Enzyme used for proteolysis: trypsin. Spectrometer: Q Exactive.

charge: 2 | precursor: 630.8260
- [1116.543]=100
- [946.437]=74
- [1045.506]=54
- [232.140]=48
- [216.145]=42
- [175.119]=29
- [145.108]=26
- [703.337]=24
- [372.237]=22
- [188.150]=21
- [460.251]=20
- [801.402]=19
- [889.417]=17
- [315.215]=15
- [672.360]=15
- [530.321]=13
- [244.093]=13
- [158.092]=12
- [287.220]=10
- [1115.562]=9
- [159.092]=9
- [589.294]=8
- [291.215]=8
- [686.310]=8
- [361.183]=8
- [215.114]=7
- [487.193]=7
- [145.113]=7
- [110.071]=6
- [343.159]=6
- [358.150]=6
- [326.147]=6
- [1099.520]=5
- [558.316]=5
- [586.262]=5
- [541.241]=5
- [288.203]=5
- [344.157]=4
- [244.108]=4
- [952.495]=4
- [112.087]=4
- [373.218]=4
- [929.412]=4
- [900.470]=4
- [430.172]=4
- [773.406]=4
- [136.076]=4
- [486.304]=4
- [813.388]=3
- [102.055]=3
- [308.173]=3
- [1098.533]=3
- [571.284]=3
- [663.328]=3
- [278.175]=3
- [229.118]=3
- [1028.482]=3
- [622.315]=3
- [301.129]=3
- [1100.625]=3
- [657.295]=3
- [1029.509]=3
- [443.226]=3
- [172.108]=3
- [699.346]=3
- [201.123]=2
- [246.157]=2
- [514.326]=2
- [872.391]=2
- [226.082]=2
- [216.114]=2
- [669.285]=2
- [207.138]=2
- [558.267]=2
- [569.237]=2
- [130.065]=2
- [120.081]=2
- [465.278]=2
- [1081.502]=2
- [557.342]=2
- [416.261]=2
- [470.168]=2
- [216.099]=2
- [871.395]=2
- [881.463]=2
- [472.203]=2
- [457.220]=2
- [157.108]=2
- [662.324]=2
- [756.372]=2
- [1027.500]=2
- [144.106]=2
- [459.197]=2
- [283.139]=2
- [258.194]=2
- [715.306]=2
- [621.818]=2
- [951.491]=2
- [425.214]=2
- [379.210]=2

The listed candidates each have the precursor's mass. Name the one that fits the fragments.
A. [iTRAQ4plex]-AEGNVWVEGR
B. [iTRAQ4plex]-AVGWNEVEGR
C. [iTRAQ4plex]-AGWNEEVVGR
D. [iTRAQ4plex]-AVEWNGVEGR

Which one? B, [iTRAQ4plex]-AVGWNEVEGR. Ion types: b and y; matched: 9 for A, 17 for B, 5 for C and 11 for D.

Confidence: secure
Identified fragments:
175.119,y1
232.140,y2
361.183,y3
460.251,y4
589.294,y5
703.337,y6
889.417,y7
946.437,y8
1045.506,y9
216.145,b1
315.215,b2
372.237,b3
558.316,b4
672.360,b5
801.402,b6
900.470,b7
1029.509,b8
157.108,y1-H2O
158.092,y1-NH3
215.114,y2-NH3
344.157,y3-NH3
443.226,y4-NH3
571.284,y5-H2O
686.310,y6-NH3
872.391,y7-NH3
929.412,y8-NH3
1027.500,y9-H2O
1028.482,y9-NH3
188.150,a1
287.220,a2
530.321,a4
773.406,a6
621.818,p-H2O²⁺
622.315,p-NH3²⁺
201.123,EV-CO internal
216.099,NE-CO internal
216.114,GW-CO internal
226.082,NE-H2O internal
229.118,EV internal
244.093,NE internal
244.108,GW internal
301.129,WN internal
343.159,NEV internal
358.150,GWN internal
430.172,WNE internal
457.220,VGWN internal
472.203,NEVE internal
487.193,GWNE internal
102.055,Imm-E
112.087,Imm-R-NH3
159.092,Imm-W
145.108,intact tag